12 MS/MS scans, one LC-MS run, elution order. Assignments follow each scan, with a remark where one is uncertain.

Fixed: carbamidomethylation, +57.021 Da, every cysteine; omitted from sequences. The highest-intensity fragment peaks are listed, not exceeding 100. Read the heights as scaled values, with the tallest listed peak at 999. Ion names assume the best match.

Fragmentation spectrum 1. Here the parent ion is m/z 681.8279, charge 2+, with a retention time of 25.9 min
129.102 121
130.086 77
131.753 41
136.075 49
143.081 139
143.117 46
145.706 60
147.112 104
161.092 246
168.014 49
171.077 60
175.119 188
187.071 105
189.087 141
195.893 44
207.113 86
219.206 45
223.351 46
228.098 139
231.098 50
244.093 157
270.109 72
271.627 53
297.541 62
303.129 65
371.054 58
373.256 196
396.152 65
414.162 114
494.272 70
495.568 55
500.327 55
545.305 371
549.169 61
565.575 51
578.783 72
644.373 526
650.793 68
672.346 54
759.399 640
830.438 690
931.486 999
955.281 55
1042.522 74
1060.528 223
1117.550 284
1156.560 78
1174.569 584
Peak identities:
* 175.119 = y1
* 373.256 = y3
* 545.305 = y5
* 644.373 = y6
* 759.399 = y7
* 830.438 = y8
* 931.486 = y9
* 1060.528 = y10
* 1117.550 = y11
* 1174.569 = y12
* 189.087 = b2
* 303.129 = b4
* 1042.522 = y10-H2O
* 1156.560 = y12-H2O
* 578.783 = y12-H2O++
* 171.077 = b2-H2O
* 228.098 = b3-H2O
* 414.162 = b5-H2O
* 161.092 = a2
* 187.071 = internal GE
* 231.098 = internal ET
* 244.093 = internal GGE
Best match: STGGETADVGDVVR, very high, 99%
Theoretical neutral mass: 1361.6423 Da

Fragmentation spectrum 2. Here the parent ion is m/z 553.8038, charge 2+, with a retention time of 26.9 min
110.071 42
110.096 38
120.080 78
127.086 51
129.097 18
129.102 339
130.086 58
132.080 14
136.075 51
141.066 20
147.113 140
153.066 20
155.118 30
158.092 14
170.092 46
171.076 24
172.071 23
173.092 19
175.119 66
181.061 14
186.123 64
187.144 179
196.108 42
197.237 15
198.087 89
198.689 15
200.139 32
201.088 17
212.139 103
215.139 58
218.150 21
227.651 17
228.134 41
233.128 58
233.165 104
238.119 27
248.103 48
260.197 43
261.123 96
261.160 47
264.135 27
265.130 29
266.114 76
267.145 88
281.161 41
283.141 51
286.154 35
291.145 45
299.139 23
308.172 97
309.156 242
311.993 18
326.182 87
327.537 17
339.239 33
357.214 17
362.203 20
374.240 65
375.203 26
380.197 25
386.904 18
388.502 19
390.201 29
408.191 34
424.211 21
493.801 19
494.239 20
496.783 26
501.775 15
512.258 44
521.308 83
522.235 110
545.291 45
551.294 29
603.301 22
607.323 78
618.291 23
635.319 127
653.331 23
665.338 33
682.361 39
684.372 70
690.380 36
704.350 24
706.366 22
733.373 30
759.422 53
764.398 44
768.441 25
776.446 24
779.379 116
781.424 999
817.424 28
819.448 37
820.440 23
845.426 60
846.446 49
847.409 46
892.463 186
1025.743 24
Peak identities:
* 147.113 = y1
* 260.197 = y2
* 374.240 = y3
* 521.308 = y4
* 261.160 = y4++
* 684.372 = y5
* 781.424 = y6
* 141.066 = b1
* 198.087 = b2
* 326.182 = b3
* 733.373 = b6
* 847.409 = b7
* 424.211 = b7++
* 129.102 = y1-H2O
* 130.086 = y1-NH3
* 357.214 = y3-NH3
* 764.398 = y6-NH3
* 181.061 = b2-NH3
* 308.172 = b3-H2O
* 309.156 = b3-NH3
* 170.092 = a2
* 545.291 = precursor-NH3++
* 186.123 = internal GK
* 200.139 = internal NL-CO
* 228.134 = internal NL
* 233.128 = internal PY-CO
* 261.123 = internal PY
* 375.203 = internal FNL
* 408.191 = internal PYF
* 522.235 = internal PYFN
* 635.319 = internal PYFNL
* 120.080 = imm(F)
* 136.075 = imm(Y)
Best match: [+26.0157]-NGKPYFNLK, moderate, 75%

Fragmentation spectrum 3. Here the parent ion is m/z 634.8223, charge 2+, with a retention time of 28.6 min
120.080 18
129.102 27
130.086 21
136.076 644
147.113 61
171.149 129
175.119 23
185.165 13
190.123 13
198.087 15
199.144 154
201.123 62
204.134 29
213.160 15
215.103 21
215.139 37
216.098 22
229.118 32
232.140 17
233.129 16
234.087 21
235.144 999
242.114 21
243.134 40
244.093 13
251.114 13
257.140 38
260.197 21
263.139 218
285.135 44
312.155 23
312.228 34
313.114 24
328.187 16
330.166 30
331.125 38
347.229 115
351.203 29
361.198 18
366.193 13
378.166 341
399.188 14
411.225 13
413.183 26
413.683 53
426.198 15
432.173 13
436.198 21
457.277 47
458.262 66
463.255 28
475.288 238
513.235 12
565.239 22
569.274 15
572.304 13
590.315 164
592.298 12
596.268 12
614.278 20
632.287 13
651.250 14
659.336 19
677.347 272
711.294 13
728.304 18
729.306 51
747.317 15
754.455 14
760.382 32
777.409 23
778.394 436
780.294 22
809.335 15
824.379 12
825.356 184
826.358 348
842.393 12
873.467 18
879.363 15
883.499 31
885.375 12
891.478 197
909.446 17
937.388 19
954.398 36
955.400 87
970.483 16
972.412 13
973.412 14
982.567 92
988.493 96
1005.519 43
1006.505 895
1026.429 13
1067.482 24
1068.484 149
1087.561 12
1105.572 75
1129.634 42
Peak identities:
* 147.113 = y1
* 260.197 = y2
* 347.229 = y3
* 475.288 = y4
* 590.315 = y5
* 677.347 = y6
* 778.394 = y7
* 891.478 = y8
* 1006.505 = y9
* 1105.572 = y10
* 263.139 = b2
* 378.166 = b3
* 592.298 = b5
* 129.102 = y1-H2O
* 130.086 = y1-NH3
* 457.277 = y4-H2O
* 458.262 = y4-NH3
* 572.304 = y5-H2O
* 659.336 = y6-H2O
* 760.382 = y7-H2O
* 873.467 = y8-H2O
* 988.493 = y9-H2O
* 1087.561 = y10-H2O
* 235.144 = a2
* 198.087 = internal QS-H2O
* 201.123 = internal SI
* 215.103 = internal VD
* 215.139 = internal LT
* 216.098 = internal QS
* 229.118 = internal DL
* 244.093 = internal N[+0.9840]Q
* 312.155 = internal DLT-H2O
* 313.114 = internal SN[+0.9840]Q-H2O
* 328.187 = internal VDL
* 330.166 = internal DLT
* 331.125 = internal SN[+0.9840]Q
* 432.173 = internal TSN[+0.9840]Q
* 136.076 = imm(Y)
Best match: YVDLTSN[+0.9840]QSIK, very high, 99%
Theoretical neutral mass: 1267.6296 Da

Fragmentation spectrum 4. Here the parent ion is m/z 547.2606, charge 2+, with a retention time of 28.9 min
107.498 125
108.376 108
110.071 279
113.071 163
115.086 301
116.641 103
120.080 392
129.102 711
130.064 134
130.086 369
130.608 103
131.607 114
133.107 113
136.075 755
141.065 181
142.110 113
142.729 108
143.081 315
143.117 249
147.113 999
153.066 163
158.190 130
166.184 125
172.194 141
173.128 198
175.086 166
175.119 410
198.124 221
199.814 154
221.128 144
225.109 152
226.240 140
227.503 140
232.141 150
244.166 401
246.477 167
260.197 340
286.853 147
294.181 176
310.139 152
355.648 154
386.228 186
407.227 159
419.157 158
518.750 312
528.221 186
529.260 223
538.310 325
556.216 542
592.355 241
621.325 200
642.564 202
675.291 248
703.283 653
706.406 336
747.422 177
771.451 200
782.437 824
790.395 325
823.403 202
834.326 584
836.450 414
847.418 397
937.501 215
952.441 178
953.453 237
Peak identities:
* 147.113 = y1
* 260.197 = y2
* 538.310 = y4
* 790.395 = y6
* 953.453 = y7
* 141.065 = b2
* 419.157 = b4
* 556.216 = b5
* 703.283 = b6
* 834.326 = b7
* 129.102 = y1-H2O
* 130.086 = y1-NH3
* 113.071 = a2
* 528.221 = a5
* 675.291 = a6
* 529.260 = internal HFML
* 110.071 = imm(H)
* 120.080 = imm(F)
* 136.075 = imm(Y)
Best match: [+26.0157]-GGYDHFMLK, moderate, 80%

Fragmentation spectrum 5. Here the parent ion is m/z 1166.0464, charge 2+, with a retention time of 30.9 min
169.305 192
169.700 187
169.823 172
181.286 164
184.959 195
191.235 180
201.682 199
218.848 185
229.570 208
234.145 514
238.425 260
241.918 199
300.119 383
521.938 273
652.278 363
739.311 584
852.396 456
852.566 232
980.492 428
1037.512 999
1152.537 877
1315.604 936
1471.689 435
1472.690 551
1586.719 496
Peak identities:
* 234.145 = y2
* 652.278 = y6
* 739.311 = y7
* 852.396 = y8
* 980.492 = y9
* 1037.512 = y10
* 1152.537 = y11
* 1315.604 = y12
* 1471.689 = y14
* 1586.719 = y15
* 300.119 = b3-H2O
* 1472.690 = y14 13C
Best match: TSELNSLDGVYN[+0.9840]GKISSESDSK, high, 90%
Theoretical neutral mass: 2330.0761 Da

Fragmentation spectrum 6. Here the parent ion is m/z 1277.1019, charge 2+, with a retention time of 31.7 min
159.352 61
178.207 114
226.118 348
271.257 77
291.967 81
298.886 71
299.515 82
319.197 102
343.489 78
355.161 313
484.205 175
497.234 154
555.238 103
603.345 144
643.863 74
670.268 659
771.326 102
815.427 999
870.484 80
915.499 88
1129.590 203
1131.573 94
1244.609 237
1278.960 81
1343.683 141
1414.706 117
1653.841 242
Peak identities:
* 319.197 = y3
* 603.345 = y6
* 815.427 = y8
* 1129.590 = y11
* 1244.609 = y12
* 1343.683 = y13
* 1414.706 = y14
* 1653.841 = y17
* 226.118 = internal PQ
* 355.161 = internal PQE
* 484.205 = internal PQEE
* 497.234 = internal PDNAV
* 555.238 = internal PQEEA
* 670.268 = internal PQEEAD
Best match: ETPQEEADPAAAVN[+0.9840]NTVPDNAVTAK, high, 85%
Theoretical neutral mass: 2552.1878 Da

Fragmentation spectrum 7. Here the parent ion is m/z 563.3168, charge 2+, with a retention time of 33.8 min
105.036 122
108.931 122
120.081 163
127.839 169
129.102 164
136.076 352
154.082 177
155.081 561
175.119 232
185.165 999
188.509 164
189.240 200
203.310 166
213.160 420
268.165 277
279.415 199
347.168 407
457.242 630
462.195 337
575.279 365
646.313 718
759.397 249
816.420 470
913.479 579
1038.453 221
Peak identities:
* 175.119 = y1
* 347.168 = y3
* 462.195 = y4
* 575.279 = y5
* 646.313 = y6
* 759.397 = y7
* 816.420 = y8
* 913.479 = y9
* 457.242 = y9++
* 213.160 = b2
* 185.165 = a2
* 155.081 = internal PG
* 268.165 = internal PGI
Best match: IVPGIALN[+0.9840]GDR, very high, 99%
Theoretical neutral mass: 1124.6190 Da

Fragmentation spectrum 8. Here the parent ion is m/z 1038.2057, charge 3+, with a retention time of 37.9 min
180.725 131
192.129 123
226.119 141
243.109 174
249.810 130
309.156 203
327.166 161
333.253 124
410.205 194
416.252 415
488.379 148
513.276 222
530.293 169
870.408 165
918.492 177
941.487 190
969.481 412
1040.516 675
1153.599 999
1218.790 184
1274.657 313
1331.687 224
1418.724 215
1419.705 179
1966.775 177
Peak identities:
* 416.252 = y4
* 530.293 = y5
* 918.492 = y9
* 1274.657 = y13
* 1331.687 = y14
* 1418.724 = y15
* 870.408 = b8
* 969.481 = b9
* 1040.516 = b10
* 1153.599 = b11
* 941.487 = a9
* 226.119 = internal PAG
* 327.166 = internal PAGT
Best match: VSIHGFDNVALPAGTTLSGPGTTTSTVNPATK selected as M+1, high, 90%
Theoretical neutral mass: 3110.5884 Da

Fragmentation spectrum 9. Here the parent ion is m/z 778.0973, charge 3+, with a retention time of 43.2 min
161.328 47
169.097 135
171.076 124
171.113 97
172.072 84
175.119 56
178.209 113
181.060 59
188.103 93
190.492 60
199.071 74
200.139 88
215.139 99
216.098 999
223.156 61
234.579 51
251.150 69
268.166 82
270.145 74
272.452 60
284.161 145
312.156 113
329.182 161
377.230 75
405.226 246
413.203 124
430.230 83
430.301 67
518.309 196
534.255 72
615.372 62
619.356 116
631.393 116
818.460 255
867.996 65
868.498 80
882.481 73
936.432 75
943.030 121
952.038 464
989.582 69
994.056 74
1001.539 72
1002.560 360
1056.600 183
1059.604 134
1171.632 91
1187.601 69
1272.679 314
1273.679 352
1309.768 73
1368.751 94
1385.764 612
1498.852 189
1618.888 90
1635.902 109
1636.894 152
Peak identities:
* 534.255 = y5
* 1056.600 = y10
* 1171.632 = y11
* 1272.679 = y12
* 1385.764 = y13
* 1498.852 = y14
* 1635.902 = y15
* 818.460 = y15++
* 867.996 = y16++
* 952.038 = y18++
* 1002.560 = y19++
* 216.098 = b2
* 329.182 = b3
* 430.230 = b4
* 1618.888 = y15-NH3
* 943.030 = y18-H2O++
* 994.056 = y19-NH3++
* 199.071 = b2-NH3
* 312.156 = b3-NH3
* 413.203 = b4-NH3
* 188.103 = a2
* 169.097 = internal PA
* 171.113 = internal AV
* 215.139 = internal IT
* 223.156 = internal HI-CO
* 251.150 = internal HI
* 268.166 = internal PAV
* 270.145 = internal TPA
* 405.226 = internal PAVH
* 518.309 = internal PAVHI
* 631.393 = internal PAVHII
* 868.498 = y16++ 13C
* 1273.679 = y12 13C
* 1636.894 = y15 13C
Best match: TNITPAVHIITDLS[-18.0106]KVIDGTNK, moderate, 70%; alternatively TNITPAVHIITDLSKVID[-18.0106]GTNK, very low, 5%; alternatively TNITPAVHIITD[-18.0106]LSKVIDGTNK, very low, 5%
Too few site-determining ions to place the modification firmly.

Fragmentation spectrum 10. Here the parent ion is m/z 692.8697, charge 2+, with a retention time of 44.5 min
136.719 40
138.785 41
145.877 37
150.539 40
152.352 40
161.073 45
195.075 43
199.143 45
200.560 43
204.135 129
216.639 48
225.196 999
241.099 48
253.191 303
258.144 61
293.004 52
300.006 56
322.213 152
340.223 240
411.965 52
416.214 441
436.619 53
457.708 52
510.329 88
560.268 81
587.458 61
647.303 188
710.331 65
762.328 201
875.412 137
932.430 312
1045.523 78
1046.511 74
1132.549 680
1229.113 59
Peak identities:
* 204.135 = y2
* 416.214 = y4
* 560.268 = y6
* 647.303 = y7
* 762.328 = y8
* 875.412 = y9
* 932.430 = y10
* 1045.523 = y11
* 1132.549 = y12
* 253.191 = b2
* 340.223 = b3
* 510.329 = b5
* 322.213 = b3-H2O
* 225.196 = a2
* 258.144 = internal SLG
Best match: [+26.0157]-LISLGIDSGSPDGK, moderate, 75%

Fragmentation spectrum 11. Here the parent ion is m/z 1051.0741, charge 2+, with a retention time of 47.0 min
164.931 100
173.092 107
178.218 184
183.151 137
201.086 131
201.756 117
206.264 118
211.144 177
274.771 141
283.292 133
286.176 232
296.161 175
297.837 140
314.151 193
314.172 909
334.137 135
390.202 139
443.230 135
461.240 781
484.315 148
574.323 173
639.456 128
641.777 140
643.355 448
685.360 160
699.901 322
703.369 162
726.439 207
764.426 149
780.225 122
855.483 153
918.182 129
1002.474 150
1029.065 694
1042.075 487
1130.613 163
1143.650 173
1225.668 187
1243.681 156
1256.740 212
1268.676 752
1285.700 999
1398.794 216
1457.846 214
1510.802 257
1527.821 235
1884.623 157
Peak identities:
* 726.439 = y6
* 855.483 = y7
* 1285.700 = y11
* 643.355 = y11++
* 1398.794 = y12
* 699.901 = y12++
* 1527.821 = y13
* 764.426 = y13++
* 201.086 = b2
* 314.172 = b3
* 461.240 = b4
* 574.323 = b5
* 703.369 = b6
* 1268.676 = y11-NH3
* 1510.802 = y13-NH3
* 296.161 = b3-H2O
* 443.230 = b4-H2O
* 685.360 = b6-H2O
* 173.092 = a2
* 286.176 = a3
* 1042.075 = precursor-H2O++
* 183.151 = internal LP-CO
* 211.144 = internal LP
* 390.202 = internal FIE
Best match: [+42.0106]-TGLFIELPIGYEAQVRPR, very low, 35%

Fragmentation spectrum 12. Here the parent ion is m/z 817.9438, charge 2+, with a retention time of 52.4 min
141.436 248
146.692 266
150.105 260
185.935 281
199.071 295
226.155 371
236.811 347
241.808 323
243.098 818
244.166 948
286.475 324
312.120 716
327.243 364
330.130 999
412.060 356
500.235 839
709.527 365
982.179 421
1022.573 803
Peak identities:
* 244.166 = y2
* 1022.573 = y8
* 243.098 = b2
* 330.130 = b3
* 500.235 = b5
* 226.155 = y2-H2O
* 312.120 = b3-H2O
Best match: [+26.0157]-TDSLGIYQFLNIPK, low, 40%

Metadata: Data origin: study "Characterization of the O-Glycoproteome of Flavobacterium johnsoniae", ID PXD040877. The sample was sourced from Flavobacterium johnsoniae UW101. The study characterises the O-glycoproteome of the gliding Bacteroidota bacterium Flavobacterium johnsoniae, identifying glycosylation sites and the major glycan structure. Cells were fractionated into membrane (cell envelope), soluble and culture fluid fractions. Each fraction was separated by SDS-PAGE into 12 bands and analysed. Digestion enzyme: trypsin. MS instrument: Orbitrap Fusion Lumos.